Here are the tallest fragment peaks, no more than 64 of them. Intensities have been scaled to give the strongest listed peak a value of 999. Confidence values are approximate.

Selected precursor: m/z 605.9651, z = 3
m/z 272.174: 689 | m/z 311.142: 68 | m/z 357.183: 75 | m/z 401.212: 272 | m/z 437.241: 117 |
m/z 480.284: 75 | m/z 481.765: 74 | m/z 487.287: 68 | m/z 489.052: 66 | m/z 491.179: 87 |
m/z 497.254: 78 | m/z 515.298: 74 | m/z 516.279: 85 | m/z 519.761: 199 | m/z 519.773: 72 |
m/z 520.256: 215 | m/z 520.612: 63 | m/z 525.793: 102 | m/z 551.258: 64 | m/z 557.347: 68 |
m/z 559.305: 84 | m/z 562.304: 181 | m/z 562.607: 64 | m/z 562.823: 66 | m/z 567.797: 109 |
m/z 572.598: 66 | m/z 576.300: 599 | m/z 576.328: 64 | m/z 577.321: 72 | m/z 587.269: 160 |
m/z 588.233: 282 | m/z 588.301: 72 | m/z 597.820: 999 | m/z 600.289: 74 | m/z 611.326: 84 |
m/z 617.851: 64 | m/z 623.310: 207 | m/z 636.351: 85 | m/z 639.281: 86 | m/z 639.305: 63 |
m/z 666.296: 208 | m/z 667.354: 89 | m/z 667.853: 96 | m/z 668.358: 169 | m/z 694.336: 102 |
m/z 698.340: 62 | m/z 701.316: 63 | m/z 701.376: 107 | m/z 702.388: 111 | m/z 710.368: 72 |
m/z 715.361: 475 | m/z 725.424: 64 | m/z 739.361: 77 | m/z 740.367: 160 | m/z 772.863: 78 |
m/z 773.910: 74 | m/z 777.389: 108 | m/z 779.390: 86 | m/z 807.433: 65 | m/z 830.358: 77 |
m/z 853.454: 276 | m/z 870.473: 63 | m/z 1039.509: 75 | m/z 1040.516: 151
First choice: KLDDDKPPEIC[Trioxidation]LEPR [40%]
Fragment assignments: y2 at 272.174; y3 at 401.212; int(PPEI) at 437.241; int(PEIC[Trioxidation]) at 491.179; b9²⁺ at 519.761; y9²⁺ at 551.258; b10-NH3²⁺ at 567.797; b10²⁺ at 576.300; b5 at 587.269; int(PPEIC[Trioxidation]) at 588.233; p-NH3³⁺ at 600.289; b6-NH3 at 698.340; int(PPEIC[Trioxidation]L) at 701.316; b6 at 715.361; b13²⁺ at 772.863

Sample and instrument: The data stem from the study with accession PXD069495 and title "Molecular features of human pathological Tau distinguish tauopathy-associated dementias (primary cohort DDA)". Species: Homo sapiens. The sample: material: cerebral cortex; clinical group: chronic traumatic encephalopathy; extract: sarkosyl-insoluble fraction. Protein cleavage by trypsin. The mass spectrometer used for acquisition was timsTOF Pro.